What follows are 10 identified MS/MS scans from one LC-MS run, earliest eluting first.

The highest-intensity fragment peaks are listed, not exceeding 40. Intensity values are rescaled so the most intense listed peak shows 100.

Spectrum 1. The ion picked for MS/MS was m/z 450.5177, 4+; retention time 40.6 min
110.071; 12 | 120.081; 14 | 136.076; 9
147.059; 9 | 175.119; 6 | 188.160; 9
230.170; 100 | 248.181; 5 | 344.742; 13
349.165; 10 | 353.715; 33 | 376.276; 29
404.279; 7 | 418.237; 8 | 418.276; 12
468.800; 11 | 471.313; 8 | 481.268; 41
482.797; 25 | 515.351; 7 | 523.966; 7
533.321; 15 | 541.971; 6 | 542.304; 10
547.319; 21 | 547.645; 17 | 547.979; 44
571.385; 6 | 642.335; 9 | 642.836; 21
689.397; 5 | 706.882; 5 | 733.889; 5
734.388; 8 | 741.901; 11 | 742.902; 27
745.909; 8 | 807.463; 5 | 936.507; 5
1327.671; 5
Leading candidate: [+229.1629]-TK[+229.1629]FEEC[+71.0371]RK[+229.1629] 0.90
Fragment ions: 120.081 is immonium F; 230.170 is whole tag; 344.742 is b2 2+; 353.715 is y3 2+; 376.276 is y1; 418.237 is y4 2+; 418.276 is b3 2+; 482.797 is b4 2+; 515.351 is y2-NH3; 547.319 is b5 2+; 689.397 is y3-NH3

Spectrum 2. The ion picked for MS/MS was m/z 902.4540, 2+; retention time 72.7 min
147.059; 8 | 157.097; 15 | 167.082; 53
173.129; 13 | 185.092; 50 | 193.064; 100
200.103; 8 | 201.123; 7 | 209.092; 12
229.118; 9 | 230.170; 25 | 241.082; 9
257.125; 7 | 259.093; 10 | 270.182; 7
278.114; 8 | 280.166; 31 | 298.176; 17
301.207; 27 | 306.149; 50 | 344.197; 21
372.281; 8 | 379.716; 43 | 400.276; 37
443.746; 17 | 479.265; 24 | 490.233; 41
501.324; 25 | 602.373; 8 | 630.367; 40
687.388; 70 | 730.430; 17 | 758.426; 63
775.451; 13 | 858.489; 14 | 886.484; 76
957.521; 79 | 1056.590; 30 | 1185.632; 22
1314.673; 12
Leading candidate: [+229.1629]-AVTEGAQAVEEPSIC[+71.0371] 0.90
Fragment ions: 157.097 is int. PS-CO; 167.082 is int. PS-H2O; 173.129 is int. VT-CO; 185.092 is int. PS; 193.064 is y1; 200.103 is int. AQ; 201.123 is int. VT; 229.118 is int. VE; 230.170 is whole tag; 241.082 is int. EE-H2O; 257.125 is int. GAQ; 259.093 is int. EE; 280.166 is int. PSI-H2O; 298.176 is int. PSI; 301.207 is b1; 306.149 is y2; 372.281 is a2; 400.276 is b2; 490.233 is y4; 501.324 is b3; 602.373 is a4; 630.367 is b4; 687.388 is b5; 730.430 is a6; 758.426 is b6; 858.489 is a7; 886.484 is b7; 957.521 is b8; 1056.590 is b9; 1185.632 is b10; 1314.673 is b11

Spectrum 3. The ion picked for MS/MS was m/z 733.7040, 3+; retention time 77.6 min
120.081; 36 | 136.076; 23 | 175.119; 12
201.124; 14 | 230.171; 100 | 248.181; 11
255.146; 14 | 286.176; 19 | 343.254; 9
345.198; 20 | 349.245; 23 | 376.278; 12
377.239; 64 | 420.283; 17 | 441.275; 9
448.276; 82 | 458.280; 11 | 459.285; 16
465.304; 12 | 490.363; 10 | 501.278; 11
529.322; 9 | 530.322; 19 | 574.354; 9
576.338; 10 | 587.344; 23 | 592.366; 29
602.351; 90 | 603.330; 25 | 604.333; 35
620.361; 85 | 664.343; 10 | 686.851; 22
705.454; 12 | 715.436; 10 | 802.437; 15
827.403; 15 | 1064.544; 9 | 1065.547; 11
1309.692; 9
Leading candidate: [TMT6plex]-RLPTPSMMNDYYAASPR 0.90
Fragment ions: 136.076 is immonium Y; 175.119 is y1; 230.171 is whole tag; 255.146 is y2-NH3; 441.275 is b6 2+; 501.278 is y5; 664.343 is y6; 686.851 is b10 2+; 827.403 is y7

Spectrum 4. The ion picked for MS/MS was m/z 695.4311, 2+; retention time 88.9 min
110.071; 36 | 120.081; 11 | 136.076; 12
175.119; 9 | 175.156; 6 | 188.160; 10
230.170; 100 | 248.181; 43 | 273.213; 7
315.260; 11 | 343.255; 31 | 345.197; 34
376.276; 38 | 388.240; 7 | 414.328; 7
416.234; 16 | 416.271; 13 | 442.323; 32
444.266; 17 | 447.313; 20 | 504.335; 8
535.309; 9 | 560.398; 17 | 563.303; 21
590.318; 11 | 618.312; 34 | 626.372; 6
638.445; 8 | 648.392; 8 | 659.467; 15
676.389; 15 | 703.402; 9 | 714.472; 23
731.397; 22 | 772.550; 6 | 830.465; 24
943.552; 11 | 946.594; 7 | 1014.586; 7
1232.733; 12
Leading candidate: [+229.1629]-DVC[+71.0371]IVLAK[+229.1629] 0.90
Fragment ions: 230.170 is whole tag; 345.197 is b1; 376.276 is y1; 416.271 is a2; 444.266 is b2; 447.313 is y2; 560.398 is y3; 590.318 is a3; 618.312 is b3; 659.467 is y4; 703.402 is a4; 731.397 is b4; 772.550 is y5; 830.465 is b5; 943.552 is b6; 946.594 is y6; 1014.586 is b7

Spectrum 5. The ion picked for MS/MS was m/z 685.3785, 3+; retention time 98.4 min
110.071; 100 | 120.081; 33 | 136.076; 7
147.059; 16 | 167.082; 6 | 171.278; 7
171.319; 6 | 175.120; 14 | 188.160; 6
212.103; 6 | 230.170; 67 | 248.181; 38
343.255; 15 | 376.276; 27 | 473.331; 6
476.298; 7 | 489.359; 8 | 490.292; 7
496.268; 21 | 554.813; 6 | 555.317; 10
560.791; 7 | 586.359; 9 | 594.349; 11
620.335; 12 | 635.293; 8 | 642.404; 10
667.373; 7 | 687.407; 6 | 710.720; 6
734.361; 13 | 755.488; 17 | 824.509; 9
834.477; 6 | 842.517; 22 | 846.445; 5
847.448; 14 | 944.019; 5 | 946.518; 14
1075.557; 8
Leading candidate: [+229.1629]-LIEGLSHEVIVSAAC[+71.0371]GR 0.90
Fragment ions: 110.071 is immonium H; 175.120 is y1; 230.170 is whole tag; 343.255 is b1; 490.292 is b7 2+; 554.813 is b8 2+; 635.293 is y6; 642.404 is b4; 734.361 is y7; 755.488 is b5; 824.509 is b6-H2O; 842.517 is b6; 847.448 is y8; 946.518 is y9; 1075.557 is y10

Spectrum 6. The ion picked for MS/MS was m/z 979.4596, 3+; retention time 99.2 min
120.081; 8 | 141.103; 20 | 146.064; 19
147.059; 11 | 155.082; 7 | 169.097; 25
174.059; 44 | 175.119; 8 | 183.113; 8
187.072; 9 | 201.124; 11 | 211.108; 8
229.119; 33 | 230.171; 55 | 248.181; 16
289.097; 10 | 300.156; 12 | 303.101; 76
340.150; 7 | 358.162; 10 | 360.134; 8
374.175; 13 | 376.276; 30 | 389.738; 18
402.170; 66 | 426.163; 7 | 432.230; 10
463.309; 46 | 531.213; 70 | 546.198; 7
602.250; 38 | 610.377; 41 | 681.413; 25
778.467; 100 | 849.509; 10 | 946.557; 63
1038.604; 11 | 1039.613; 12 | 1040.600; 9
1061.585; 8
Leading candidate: [+42.0106]-MEVEAVC[+71.0371]GGAGEVEAQDSDPAPAFSK[+229.1629] 0.90
Fragment ions: 120.081 is immonium F; 141.103 is int. PA-CO; 146.064 is a1; 169.097 is int. PA; 174.059 is b1; 187.072 is int. GE; 201.124 is int. EV-CO; 211.108 is int. EV-H2O; 229.119 is int. EV; 230.171 is whole tag; 289.097 is int. C[+71.0371]GG; 300.156 is int. VEA; 303.101 is b2; 340.150 is int. EVE-H2O; 358.162 is int. EVE; 360.134 is int. C[+71.0371]GGA; 374.175 is a3; 376.276 is y1; 389.738 is y5 2+; 402.170 is b3; 463.309 is y2; 531.213 is b4; 602.250 is b5; 610.377 is y3; 681.413 is y4; 778.467 is y5; 849.509 is y6; 946.557 is y7; 1061.585 is y8

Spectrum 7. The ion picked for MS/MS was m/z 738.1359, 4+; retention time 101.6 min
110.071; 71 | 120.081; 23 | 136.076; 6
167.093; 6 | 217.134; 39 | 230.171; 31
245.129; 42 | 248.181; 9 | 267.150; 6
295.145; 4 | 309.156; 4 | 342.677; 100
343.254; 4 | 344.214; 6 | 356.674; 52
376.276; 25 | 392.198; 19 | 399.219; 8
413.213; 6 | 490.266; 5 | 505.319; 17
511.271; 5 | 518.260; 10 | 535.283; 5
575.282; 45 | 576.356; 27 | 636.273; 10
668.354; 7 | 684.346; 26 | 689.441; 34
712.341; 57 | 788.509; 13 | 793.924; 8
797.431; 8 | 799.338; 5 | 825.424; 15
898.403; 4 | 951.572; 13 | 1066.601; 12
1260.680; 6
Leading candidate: [+229.1629]-NC[+71.0371]GHIPFFFPTQGHDYVLAEK[+229.1629] 0.90
Fragment ions: 110.071 is immonium H; 120.081 is immonium F; 136.076 is immonium Y; 217.134 is int. PF-CO; 230.171 is whole tag; 245.129 is int. PF; 267.150 is int. FF-CO; 295.145 is int. FF; 344.214 is b1; 356.674 is b4 2+; 376.276 is y1; 392.198 is int. PFF; 413.213 is b5 2+; 490.266 is a2; 505.319 is y2; 518.260 is b2; 575.282 is b3; 576.356 is y3; 636.273 is int. PTQGHD; 684.346 is a4; 689.441 is y4; 712.341 is b4; 788.509 is y5; 793.924 is y12 2+; 797.431 is a5; 825.424 is b5; 951.572 is y6; 1066.601 is y7; 1260.680 is y9

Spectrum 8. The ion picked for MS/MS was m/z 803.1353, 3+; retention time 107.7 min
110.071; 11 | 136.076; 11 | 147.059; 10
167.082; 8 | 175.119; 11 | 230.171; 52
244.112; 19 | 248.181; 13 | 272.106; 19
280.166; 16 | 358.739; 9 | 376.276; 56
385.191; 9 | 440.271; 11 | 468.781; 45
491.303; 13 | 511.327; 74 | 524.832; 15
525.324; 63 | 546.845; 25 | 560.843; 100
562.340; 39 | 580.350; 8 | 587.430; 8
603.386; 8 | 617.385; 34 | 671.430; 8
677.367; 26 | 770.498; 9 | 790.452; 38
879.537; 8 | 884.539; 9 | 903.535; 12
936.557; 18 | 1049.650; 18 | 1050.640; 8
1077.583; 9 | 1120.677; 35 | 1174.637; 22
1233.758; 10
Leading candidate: [+229.1629]-K[+229.1629]EYGIALPC[+71.0371]LLDADK[+229.1629] 0.90
Fragment ions: 136.076 is immonium Y; 230.171 is whole tag; 244.112 is int. PC[+71.0371]-CO; 272.106 is int. PC[+71.0371]; 358.739 is b2 2+; 376.276 is y1; 385.191 is int. LPC[+71.0371]; 440.271 is b3 2+; 468.781 is b4 2+; 491.303 is y2; 525.324 is b5 2+; 560.843 is b6 2+; 562.340 is y3; 587.430 is b1; 617.385 is b7 2+; 677.367 is y4; 790.452 is y5; 879.537 is b3; 903.535 is y6; 936.557 is b4; 1049.650 is b5; 1077.583 is y7; 1120.677 is b6; 1174.637 is y8; 1233.758 is b7

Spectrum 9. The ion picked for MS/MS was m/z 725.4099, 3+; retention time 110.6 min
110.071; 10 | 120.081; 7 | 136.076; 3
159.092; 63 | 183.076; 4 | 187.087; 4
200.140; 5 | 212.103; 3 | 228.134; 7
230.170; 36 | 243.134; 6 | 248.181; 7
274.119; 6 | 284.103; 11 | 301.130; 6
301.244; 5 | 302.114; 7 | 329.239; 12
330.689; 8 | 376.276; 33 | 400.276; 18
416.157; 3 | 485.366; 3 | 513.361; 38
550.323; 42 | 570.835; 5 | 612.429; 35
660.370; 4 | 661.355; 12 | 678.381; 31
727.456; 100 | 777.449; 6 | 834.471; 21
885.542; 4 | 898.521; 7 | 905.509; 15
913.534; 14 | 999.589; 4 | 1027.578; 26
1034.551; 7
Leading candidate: [+229.1629]-VALVDWNLEAGVQC[+71.0371]K[+229.1629] 0.90
Fragment ions: 159.092 is immonium W; 200.140 is int. NL-CO; 228.134 is int. NL; 230.170 is whole tag; 243.134 is int. LE; 274.119 is int. DW-CO; 301.130 is int. WN; 301.244 is a1; 302.114 is int. DW; 329.239 is b1; 376.276 is y1; 400.276 is b2; 416.157 is int. DWN; 485.366 is a3; 513.361 is b3; 550.323 is y2; 612.429 is b4; 660.370 is y3-H2O; 661.355 is y3-NH3; 678.381 is y3; 727.456 is b5; 777.449 is y4; 834.471 is y5; 885.542 is a6; 905.509 is y6; 913.534 is b6; 999.589 is a7; 1027.578 is b7; 1034.551 is y7

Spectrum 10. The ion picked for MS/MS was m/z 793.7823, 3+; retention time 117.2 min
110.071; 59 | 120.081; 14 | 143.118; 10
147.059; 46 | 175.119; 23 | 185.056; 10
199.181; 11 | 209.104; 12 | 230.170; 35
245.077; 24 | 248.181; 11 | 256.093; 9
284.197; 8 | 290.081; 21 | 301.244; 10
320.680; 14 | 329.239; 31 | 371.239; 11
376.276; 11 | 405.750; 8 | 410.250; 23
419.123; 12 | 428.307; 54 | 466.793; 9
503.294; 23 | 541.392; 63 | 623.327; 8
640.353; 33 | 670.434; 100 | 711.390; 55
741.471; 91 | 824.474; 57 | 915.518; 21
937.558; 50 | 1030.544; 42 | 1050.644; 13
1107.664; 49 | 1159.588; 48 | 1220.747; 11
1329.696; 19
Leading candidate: [+229.1629]-VVIEAC[+71.0371]DELGIILAHTNLR 0.90
Fragment ions: 110.071 is immonium H; 175.119 is y1; 209.104 is int. AH; 230.170 is whole tag; 245.077 is int. DE; 284.197 is int. LGI; 290.081 is int. C[+71.0371]D; 301.244 is a1; 320.680 is y5 2+; 329.239 is b1; 419.123 is int. C[+71.0371]DE; 428.307 is b2; 503.294 is y4; 541.392 is b3; 623.327 is y5-NH3; 640.353 is y5; 670.434 is b4; 711.390 is y6; 741.471 is b5; 824.474 is y7; 915.518 is b6; 937.558 is y8; 1030.544 is b7; 1050.644 is y9; 1107.664 is y10; 1159.588 is b8; 1220.747 is y11; 1329.696 is b10

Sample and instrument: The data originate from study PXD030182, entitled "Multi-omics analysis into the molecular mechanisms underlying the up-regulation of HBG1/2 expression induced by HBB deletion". Sample organism: Homo sapiens. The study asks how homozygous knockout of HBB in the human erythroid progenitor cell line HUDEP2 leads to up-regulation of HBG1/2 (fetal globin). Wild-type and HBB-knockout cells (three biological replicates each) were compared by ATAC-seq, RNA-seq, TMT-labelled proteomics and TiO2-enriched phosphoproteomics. Sample details: strain: HUDEP2; material: cells; mixed conditions: wild type and HBB knockout. Protease: trypsin. For these measurements the instrument was LTQ Orbitrap and fragmentation was done by HCD.